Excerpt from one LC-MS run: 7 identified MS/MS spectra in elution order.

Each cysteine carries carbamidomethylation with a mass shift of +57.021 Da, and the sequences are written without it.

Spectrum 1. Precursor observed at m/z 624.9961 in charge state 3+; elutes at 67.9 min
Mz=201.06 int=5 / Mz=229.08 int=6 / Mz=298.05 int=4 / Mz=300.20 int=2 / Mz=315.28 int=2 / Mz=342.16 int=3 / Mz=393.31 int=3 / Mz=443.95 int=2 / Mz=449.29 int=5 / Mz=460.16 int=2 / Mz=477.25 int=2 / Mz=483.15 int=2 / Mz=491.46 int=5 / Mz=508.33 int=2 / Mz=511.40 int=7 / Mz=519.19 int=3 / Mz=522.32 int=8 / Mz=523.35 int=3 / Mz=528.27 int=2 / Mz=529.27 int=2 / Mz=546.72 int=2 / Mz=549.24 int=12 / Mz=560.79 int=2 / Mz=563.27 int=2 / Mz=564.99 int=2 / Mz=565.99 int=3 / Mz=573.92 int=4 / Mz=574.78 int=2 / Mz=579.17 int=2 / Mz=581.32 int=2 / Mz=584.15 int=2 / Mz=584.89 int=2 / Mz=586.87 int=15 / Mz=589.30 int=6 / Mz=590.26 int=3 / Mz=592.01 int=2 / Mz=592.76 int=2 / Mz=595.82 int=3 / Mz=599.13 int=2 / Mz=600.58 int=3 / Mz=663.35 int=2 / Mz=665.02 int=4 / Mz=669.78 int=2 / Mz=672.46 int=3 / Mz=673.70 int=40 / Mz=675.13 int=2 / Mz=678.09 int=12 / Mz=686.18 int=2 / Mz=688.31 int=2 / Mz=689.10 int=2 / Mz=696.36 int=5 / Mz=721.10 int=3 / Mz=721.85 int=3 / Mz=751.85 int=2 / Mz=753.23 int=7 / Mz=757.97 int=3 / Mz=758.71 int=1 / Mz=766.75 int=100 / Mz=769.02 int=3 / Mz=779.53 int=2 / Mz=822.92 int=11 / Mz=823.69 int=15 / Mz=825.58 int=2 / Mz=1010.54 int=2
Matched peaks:
393.31 → y3
522.32 → y4
560.79 → y9++
673.70 → y11++
766.75 → y12++
822.92 → y13++
549.24 → y13+++
586.87 → y14+++
229.08 → b2
342.16 → b3
201.06 → a2
523.35 → y4 isotope
What it could be:
1. DLIWKPQGRQEERFA (0.99)
Matched intensity: 57%
Source protein: DNA-directed RNA polymerases I and III subunit RPAC1 (rpc40, O94616)
Neutral mass: 1871.966 Da

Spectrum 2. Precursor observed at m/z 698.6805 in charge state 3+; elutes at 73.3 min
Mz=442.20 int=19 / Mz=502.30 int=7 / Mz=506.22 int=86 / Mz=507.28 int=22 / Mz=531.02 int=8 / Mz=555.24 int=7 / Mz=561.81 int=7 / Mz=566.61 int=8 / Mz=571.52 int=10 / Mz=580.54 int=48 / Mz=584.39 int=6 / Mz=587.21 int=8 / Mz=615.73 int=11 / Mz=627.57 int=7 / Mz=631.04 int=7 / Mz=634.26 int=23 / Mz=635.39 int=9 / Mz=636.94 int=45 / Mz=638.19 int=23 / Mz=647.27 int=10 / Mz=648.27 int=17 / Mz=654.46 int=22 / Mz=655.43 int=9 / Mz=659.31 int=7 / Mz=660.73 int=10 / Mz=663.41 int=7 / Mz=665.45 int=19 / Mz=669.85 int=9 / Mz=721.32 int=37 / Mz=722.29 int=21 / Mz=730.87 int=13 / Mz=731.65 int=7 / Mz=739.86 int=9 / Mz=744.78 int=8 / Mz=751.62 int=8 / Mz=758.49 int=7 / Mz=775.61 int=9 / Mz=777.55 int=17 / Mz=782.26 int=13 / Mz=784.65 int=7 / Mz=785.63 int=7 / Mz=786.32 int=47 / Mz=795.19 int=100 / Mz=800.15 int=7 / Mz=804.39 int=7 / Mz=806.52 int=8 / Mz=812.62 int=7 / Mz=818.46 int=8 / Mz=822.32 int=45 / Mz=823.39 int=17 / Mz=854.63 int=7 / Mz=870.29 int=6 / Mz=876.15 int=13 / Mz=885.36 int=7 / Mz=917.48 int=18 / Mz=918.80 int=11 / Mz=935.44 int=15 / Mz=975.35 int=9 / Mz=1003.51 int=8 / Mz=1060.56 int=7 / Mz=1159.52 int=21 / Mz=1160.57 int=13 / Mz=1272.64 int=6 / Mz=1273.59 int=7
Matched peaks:
506.22 → y4
634.26 → y5
721.32 → y6
822.32 → y7
935.44 → y8
885.36 → y16++
758.49 → b6
1003.51 → b9
502.30 → b9++
1060.56 → b10
1159.52 → b11
580.54 → b11++
1272.64 → b12
636.94 → b12++
730.87 → b14++
795.19 → b15++
804.39 → y7-H2O
786.32 → b15-NH3++ or b15-H2O++
507.28 → y4 isotope
635.39 → y5 isotope
722.29 → y6 isotope
823.39 → y7 isotope
1160.57 → b11 isotope
What it could be:
1. DPIFERSASGVLTSQPM[+15.9949]SR (0.99)
Matched intensity: 59%
Source protein: Uncharacterized ABC transporter ATP-binding protein C16H5.08c (SPBC16H5.08c, O42943)
Neutral mass: 2093.020 Da

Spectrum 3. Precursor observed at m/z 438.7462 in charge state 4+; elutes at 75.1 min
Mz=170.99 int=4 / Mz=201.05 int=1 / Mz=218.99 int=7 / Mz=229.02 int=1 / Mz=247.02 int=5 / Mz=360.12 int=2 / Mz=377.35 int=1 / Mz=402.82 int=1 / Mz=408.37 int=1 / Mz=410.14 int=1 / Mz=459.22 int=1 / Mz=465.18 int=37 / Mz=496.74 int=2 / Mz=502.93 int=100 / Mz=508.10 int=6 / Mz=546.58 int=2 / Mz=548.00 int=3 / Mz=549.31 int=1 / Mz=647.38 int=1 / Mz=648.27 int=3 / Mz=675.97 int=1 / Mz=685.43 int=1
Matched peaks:
548.00 → y9++
465.18 → y12+++
502.93 → y13+++
247.02 → b2
218.99 → a2
What it could be:
1. DMLVAKVNFLSKHLH (0.90)
Matched intensity: 83%
Source protein: Switch-activating protein 1 (sap1, P40847)
Neutral mass: 1750.956 Da

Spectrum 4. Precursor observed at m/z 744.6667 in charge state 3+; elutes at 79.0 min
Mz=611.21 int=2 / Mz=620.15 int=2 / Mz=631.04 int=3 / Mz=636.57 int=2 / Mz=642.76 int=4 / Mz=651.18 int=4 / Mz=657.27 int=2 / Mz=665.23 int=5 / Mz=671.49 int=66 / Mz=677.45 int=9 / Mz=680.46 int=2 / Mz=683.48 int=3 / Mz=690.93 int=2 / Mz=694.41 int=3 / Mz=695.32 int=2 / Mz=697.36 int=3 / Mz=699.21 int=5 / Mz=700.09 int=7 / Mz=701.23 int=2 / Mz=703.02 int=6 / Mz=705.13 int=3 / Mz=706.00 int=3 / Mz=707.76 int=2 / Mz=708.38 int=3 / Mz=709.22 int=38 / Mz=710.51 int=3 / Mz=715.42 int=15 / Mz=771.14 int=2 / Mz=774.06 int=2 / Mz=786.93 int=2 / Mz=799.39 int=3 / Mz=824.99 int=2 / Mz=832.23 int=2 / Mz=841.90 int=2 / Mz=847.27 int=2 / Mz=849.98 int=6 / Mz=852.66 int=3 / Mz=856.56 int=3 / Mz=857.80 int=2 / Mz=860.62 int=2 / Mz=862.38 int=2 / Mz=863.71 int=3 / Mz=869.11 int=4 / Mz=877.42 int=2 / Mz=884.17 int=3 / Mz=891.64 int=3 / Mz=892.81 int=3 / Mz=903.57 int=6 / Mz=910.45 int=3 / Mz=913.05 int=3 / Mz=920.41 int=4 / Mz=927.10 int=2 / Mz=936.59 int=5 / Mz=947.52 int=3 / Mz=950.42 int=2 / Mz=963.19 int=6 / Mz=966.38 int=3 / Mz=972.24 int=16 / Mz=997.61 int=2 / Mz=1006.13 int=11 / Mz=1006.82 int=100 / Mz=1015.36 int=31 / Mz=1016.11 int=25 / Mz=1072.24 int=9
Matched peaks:
972.24 → b17++
1015.36 → b18++
677.45 → b18+++
1072.24 → b19++
715.42 → b19+++
1006.82 → b18-H2O++ or b18-NH3++
What it could be:
1. DGELNFEHTYGRDYSSASLA (0.90)
Matched intensity: 37%
Source protein: Multifunctional protein ura1 (ura1, Q09794)
Neutral mass: 2230.978 Da

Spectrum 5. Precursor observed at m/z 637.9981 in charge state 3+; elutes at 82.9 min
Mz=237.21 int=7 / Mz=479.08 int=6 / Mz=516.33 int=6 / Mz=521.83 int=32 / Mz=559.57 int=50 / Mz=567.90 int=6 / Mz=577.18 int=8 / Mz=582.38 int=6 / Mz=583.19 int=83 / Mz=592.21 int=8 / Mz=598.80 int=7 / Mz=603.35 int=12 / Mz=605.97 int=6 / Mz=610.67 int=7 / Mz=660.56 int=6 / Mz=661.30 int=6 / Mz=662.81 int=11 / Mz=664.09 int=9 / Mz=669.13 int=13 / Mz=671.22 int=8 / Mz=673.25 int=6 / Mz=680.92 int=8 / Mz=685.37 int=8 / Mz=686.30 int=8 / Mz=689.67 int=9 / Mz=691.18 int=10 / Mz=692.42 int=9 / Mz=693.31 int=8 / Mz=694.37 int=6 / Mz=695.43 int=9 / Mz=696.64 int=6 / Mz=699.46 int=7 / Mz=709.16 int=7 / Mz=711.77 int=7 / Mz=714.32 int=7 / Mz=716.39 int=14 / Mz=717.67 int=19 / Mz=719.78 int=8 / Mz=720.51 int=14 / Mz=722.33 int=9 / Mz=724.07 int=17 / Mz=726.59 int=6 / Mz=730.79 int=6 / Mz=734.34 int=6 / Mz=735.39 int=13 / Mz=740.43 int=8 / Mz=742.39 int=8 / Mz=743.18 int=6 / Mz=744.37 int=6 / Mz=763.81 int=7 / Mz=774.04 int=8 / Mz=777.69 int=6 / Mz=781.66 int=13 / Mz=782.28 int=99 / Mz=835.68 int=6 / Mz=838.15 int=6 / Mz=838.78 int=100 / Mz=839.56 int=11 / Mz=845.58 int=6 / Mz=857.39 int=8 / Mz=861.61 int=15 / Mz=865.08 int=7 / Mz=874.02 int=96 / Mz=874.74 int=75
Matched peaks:
237.21 → y2
592.21 → y5
720.51 → y6
734.34 → b7
838.78 → b16++
559.57 → b16+++
874.02 → b17++
583.19 → b17+++
716.39 → b7-H2O
521.83 → y15+++ or b15+++
717.67 → b14++ or y14++
782.28 → y15++ or b15++
What it could be:
1. DYAKAKGGSINSQIEIAF (0.90)
Matched intensity: 52%
Source protein: Transaldolase (tal1, O42700)
Neutral mass: 1910.972 Da

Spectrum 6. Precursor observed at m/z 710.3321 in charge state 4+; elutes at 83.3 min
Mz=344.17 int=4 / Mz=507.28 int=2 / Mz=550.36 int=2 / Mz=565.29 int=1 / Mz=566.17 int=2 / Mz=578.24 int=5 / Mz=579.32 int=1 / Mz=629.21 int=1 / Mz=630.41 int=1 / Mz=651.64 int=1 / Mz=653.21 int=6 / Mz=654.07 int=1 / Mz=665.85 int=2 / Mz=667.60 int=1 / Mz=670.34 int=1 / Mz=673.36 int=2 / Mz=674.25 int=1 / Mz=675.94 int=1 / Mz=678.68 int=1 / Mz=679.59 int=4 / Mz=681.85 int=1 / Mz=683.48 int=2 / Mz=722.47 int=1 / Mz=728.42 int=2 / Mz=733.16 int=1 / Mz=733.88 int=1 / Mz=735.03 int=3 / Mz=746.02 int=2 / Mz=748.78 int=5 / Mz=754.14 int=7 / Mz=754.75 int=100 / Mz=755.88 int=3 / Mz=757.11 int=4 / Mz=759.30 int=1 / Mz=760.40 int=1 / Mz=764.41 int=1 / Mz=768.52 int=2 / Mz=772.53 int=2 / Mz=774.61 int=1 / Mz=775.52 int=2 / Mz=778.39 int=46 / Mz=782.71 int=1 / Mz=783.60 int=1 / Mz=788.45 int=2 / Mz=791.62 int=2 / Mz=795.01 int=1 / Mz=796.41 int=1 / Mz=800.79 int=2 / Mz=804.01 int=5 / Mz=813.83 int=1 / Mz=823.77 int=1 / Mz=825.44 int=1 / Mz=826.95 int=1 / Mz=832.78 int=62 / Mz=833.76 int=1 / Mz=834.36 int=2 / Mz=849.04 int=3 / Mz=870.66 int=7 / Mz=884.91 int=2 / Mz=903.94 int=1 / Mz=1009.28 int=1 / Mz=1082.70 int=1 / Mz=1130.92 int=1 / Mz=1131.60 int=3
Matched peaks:
754.75 → y19+++
778.39 → y20+++
832.78 → y21+++
344.17 → b3
507.28 → b4
578.24 → b5
550.36 → a5
579.32 → b5 isotope
What it could be:
1. DDIYAPFTNEEESSKFKEM[+15.9949]LTKAE (0.90)
Matched intensity: 66%
Source protein: Heat shock protein homolog pss1 (pss1, O59838)
Neutral mass: 2837.299 Da

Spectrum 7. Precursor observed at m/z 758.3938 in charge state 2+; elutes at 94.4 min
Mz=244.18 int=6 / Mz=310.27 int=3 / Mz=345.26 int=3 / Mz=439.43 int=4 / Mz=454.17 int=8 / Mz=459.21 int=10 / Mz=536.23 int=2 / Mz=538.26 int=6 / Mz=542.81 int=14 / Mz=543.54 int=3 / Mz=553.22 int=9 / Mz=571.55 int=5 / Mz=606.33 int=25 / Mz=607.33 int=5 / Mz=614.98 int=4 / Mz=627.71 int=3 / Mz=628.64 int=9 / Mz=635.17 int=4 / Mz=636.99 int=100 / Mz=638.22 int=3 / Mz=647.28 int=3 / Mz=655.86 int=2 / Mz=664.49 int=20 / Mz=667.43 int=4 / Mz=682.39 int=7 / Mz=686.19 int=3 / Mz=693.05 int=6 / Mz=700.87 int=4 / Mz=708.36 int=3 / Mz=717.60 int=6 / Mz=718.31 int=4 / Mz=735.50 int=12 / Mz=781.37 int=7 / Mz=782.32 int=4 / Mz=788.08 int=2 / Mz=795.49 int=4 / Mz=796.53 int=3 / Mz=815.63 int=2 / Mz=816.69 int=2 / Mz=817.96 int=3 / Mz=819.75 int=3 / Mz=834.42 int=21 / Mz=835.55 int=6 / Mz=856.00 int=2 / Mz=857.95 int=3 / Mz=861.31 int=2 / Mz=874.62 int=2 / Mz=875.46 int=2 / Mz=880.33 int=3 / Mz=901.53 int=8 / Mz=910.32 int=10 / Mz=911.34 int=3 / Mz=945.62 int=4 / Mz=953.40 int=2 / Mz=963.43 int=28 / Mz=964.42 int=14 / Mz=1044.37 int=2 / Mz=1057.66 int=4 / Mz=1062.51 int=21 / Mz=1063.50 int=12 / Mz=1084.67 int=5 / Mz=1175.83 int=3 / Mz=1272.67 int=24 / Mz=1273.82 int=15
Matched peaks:
345.26 → y3
459.21 → y4
606.33 → y5
735.50 → y6
834.42 → y7
963.43 → y8
1062.51 → y9
1272.67 → y11
636.99 → y11++
700.87 → y12++
244.18 → b2
454.17 → b4
553.22 → b5
682.39 → b6
781.37 → b7
910.32 → b8
664.49 → b11++
718.31 → y6-NH3
536.23 → b5-NH3
607.33 → y5 isotope
782.32 → b7 isotope
835.55 → y7 isotope
911.34 → b8 isotope
964.42 → y8 isotope
1063.50 → y9 isotope
1273.82 → y11 isotope
What it could be:
1. DQPIVEVEFNRGL (0.99)
Matched intensity: 72%
Source protein: Sideroflexin fsf1 (fsf1, O13793)
Neutral mass: 1514.773 Da

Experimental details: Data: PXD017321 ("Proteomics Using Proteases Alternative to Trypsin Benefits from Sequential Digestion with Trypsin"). Species: Schizosaccharomyces pombe OY26. These are CID spectra acquired on LTQ Orbitrap Elite. Fragment m/z values are accurate only to about 0.5.